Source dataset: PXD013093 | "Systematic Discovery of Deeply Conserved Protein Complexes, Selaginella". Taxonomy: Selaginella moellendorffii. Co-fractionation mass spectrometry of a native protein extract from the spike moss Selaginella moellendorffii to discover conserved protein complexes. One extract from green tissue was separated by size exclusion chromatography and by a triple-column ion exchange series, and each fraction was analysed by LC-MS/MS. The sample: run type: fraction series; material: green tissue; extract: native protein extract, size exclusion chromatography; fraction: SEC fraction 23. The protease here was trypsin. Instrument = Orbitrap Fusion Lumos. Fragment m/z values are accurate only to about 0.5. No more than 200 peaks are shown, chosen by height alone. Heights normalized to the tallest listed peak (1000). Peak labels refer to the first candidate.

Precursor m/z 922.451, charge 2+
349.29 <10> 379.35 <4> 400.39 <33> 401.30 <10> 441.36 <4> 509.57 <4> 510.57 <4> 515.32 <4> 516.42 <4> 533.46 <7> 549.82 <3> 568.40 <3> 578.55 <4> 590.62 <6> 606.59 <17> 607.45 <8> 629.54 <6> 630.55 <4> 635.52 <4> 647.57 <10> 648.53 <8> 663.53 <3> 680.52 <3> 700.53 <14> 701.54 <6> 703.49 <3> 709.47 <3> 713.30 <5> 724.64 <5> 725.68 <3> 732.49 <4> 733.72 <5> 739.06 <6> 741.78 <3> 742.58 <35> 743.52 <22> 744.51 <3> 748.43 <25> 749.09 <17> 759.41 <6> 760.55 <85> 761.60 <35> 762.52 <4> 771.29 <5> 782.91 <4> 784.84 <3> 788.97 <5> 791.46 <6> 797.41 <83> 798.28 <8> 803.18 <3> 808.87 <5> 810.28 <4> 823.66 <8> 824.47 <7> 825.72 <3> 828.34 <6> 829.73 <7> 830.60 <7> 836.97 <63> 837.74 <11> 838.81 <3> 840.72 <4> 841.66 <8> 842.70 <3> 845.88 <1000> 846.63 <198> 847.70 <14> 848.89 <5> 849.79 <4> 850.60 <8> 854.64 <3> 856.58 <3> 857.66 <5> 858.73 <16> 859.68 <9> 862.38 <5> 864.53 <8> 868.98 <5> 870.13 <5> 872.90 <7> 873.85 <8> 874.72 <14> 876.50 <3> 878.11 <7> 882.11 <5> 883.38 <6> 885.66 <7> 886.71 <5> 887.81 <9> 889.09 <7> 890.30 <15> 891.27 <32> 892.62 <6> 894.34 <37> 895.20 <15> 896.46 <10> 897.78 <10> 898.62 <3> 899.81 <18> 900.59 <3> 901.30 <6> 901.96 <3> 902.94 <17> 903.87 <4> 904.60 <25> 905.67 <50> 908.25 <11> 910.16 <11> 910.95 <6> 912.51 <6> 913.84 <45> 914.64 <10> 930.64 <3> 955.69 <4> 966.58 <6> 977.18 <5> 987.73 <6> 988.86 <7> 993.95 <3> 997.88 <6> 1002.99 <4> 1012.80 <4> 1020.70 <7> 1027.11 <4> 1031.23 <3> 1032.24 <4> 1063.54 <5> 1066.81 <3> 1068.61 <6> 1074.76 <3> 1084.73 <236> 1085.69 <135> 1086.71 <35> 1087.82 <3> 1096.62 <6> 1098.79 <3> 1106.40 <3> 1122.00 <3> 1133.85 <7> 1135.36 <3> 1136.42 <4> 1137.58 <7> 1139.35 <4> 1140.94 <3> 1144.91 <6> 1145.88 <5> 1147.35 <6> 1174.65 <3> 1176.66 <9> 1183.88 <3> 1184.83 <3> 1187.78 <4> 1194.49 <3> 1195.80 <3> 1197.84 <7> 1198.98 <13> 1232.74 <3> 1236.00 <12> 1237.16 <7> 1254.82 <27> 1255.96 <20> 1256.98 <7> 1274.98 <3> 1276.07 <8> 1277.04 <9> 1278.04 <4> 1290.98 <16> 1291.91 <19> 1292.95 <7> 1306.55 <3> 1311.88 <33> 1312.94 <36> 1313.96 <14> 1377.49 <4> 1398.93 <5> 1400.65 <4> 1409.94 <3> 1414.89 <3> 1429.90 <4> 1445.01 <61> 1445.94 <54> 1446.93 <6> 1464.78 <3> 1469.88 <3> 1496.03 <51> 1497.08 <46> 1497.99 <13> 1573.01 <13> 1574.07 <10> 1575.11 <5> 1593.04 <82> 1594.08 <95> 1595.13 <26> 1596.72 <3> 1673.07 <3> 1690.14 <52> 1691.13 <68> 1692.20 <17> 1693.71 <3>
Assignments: 400.39: y(3) | 401.30: y(3) iso1 | 742.58: b(9)-18 | 743.52: b(9)-18 iso1 | 760.55: b(9) | 761.60: b(9) iso1 | 845.88: y(17)(2+) | 894.34: y(18)(2+) | 1084.73: y(10) | 1085.69: y(10) iso1 | 1254.82: y(12) | 1255.96: y(12) iso1 | 1312.94: b(15)-17 | 1313.96: b(15)-17 iso1 | 1445.01: b(16) | 1445.94: b(16) iso1 | 1496.03: y(15) | 1497.08: y(15) iso1 | 1593.04: y(16) | 1594.08: y(16) iso1 | 1690.14: y(17)
Match: GPPPPSGGLPGTENADQPR
ID confidence: 0.99
Modifications: none
Theoretical neutral mass: 1842.8860 Da
Cleavages seen: 7 of 18
Species: Selaginella moellendorffii
Precursor neutral mass: 1842.887 Da
Cleavage: one end was not made by the enzyme